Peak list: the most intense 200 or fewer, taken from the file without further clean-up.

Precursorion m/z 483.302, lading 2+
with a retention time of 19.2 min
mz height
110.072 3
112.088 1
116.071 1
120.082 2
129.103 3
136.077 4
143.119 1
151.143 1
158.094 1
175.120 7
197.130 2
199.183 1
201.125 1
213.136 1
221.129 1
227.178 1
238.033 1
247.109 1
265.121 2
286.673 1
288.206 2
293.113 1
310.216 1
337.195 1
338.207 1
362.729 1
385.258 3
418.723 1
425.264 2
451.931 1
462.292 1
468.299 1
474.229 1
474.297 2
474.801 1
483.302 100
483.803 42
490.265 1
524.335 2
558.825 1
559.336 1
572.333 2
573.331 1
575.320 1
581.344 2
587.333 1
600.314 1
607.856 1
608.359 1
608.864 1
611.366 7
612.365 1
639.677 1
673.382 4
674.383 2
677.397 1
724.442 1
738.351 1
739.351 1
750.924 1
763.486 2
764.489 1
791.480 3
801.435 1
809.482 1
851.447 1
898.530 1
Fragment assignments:
- prec^2, 483.30
- prec^2+i, 483.80
- y5-NH3, 611.37
- y1, 175.12
- y3, 385.26
- b7, 791.48
- prec-H2O^2, 474.30
- y2, 288.21
- a7, 763.49
- b5, 581.34
- a2, 197.13
- y4-NH3, 524.34
- y5-NH3+i, 612.37
- prec-H2O^2+i, 474.80
- y6-NH3^2, 362.73
- b3, 338.21
- y1-NH3, 158.09
- imm(R-NH3), 112.09
- a3, 310.22
- a7+i, 764.49
Best candidate: (-17.03)-QLISRPLR
Confidence: good, 90%
PTMs: cyclisation to pyroglutamate on the N-terminus | Molecular formula: C43H76N14O11 | Theoretical neutral mass: 964.5818 Da | Explained intensity: 77% | From protein: Metallo-beta-lactamase super protein (DEACI_2595, A0A8S0WPH6) | Residues: 183-190 | Taxon: Acididesulfobacillus acetoxydans | Neutral mass: 964.589 Da | Residues whose order the peaks leave open: Q1-I3, S4-R5

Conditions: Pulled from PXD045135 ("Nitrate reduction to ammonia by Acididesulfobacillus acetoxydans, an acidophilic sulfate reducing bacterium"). Species: Acididesulfobacillus acetoxydans. Recorded for this sample: strain: DSM 29876; material: cells; medium: anoxic basal medium with glycerol and yeast extract; time: mid-exponential phase; treatment: nitrate as electron acceptor (20 mM nitrate). Proteins were subjected to digestion with trypsin. MS2 spectra: HCD, acquired on Orbitrap Exploris 480.